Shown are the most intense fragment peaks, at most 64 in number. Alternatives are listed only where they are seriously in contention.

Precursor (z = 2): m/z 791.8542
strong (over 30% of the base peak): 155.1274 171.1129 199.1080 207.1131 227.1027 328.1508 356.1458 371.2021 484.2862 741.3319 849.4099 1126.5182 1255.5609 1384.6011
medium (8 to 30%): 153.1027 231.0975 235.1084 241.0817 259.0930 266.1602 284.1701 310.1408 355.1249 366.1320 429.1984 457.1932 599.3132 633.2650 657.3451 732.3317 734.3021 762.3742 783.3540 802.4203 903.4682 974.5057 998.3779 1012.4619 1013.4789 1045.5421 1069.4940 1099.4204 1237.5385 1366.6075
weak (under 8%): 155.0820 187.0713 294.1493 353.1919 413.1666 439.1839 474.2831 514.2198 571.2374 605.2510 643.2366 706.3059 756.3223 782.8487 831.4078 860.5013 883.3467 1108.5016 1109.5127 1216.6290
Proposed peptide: TPEEGGYSYDISEK(+8.01) [secure]
Modifications: a heavy SILAC label on K14 | Molecular formula: C62[13C]6H99N13[15N]2O28 | Backbone bonds with an ion: 13 of 13 | Species: Homo sapiens | Observed mass: 1581.694 Da | Order not fixed by the main ion series: none
Fragment annotation: y1 155.1274, a2 171.1129, internal-EG 187.0713, b2 199.1080, internal-PE 227.1027, internal-EE-CO 231.0975, internal-EE-H2O 241.0817, internal-EE 259.0930, y2-H2O 266.1602, y2 284.1701, b3-H2O 310.1408, b3 328.1508, y3-H2O 353.1919, internal-PEE 356.1458, internal-SYD 366.1320, y3 371.2021, internal-PEEG 413.1666, a4 429.1984, b4-H2O 439.1839, b4 457.1932, y4 484.2862, b5 514.2198, b6 571.2374, y5 599.3132, a7 706.3059, y13-H2O²⁺ 732.3317, b7 734.3021, y13²⁺ 741.3319, y6 762.3742, p-H2O²⁺ 782.8487, p-H2O²⁺ isotope 783.3540, y7 849.4099, y9 1069.4940, b10 1099.4204, y10-H2O 1108.5016, y10-H2O isotope 1109.5127, y10 1126.5182, y11-H2O 1237.5385, y11 1255.5609, y12 1384.6011

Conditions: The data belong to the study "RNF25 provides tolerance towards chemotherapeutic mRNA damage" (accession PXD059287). Taxonomy: Homo sapiens. The sample: strain: HAP1; material: cells; dose: 5 µM; time: 4 hours; extract: diGly (ubiquitin remnant) peptide enrichment. Protease for the digest: trypsin. Instrument: Q Exactive Plus, HCD.